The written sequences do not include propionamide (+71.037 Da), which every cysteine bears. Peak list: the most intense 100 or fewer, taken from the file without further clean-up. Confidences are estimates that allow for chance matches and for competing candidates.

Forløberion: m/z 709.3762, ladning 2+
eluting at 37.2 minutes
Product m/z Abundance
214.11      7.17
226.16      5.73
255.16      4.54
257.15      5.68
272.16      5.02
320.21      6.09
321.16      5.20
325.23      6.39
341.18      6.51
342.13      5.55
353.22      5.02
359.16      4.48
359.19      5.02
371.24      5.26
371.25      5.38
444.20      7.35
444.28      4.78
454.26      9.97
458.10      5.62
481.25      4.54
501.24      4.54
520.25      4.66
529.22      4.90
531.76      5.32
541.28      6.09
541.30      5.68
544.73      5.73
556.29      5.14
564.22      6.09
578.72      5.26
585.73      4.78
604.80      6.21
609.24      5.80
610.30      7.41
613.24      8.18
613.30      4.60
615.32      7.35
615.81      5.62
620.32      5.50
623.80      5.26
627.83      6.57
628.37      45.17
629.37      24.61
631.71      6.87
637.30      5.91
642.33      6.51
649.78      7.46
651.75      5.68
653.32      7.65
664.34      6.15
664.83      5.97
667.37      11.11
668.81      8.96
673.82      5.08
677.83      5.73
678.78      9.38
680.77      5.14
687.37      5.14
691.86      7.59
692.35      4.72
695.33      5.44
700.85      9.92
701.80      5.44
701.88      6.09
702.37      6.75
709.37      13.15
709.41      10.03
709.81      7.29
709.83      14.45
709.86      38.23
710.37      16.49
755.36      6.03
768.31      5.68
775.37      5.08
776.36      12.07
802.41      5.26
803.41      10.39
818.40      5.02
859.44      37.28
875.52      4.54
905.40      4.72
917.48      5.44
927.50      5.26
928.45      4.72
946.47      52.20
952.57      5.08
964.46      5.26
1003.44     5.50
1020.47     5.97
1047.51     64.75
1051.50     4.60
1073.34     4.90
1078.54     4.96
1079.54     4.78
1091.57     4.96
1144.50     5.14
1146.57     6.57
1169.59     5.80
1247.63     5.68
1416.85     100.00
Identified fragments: 444.28 y4 | 628.37 y6 +PS | 802.41 y7 +C | 859.44 y8 +G | 946.47 y9 +S | 1047.51 y10 +T | 1146.57 y11 +V | 1247.63 y12 +T | 272.16 b3 +IGT | 371.24 b4 +V | 928.45 y9-H2O | 615.32 y12-H2O 2+ | 615.81 y12-NH3 2+ | 353.22 b4-H2O | 454.26 b5-H2O | 541.30 b6-H2O | 700.85 precursor-NH3 2+ | 709.37 precursor 2+ | 359.19 internal GTVT | 629.37 y6 iso1
Sequence: IGTVTSGCPSPSLK (prob. 99%)
Modifications: only the fixed ones | Formula: C60H104N16O21S | Calculated monoisotopic mass: 1416.7283 Da | Backbone bonds with an ion: 8 of 13 | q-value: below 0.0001 | From protein: Aminomethyltransferase, mitochondrial (AMT, P48728) | Measured neutral mass: 1416.738 Da | Order taken from the database: I1-G2, P9-S10, P11-K14

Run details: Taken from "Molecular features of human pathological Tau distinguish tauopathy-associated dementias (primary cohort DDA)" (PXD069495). The sample originates from Homo sapiens. Cortex homogenised, sarkosyl-insoluble fraction isolated by ultracentrifugation, FASP trypsin digestion with acrylamide alkylation, C18 desalting; nanoElute C18 90 min gradient on timsTOF Pro in DDA-PASEF mode. Conditions of this sample: material: cerebral cortex; clinical group: chronic traumatic encephalopathy; extract: sarkosyl-insoluble fraction. Protease: trypsin. The mass spectrometer used for acquisition was timsTOF Pro.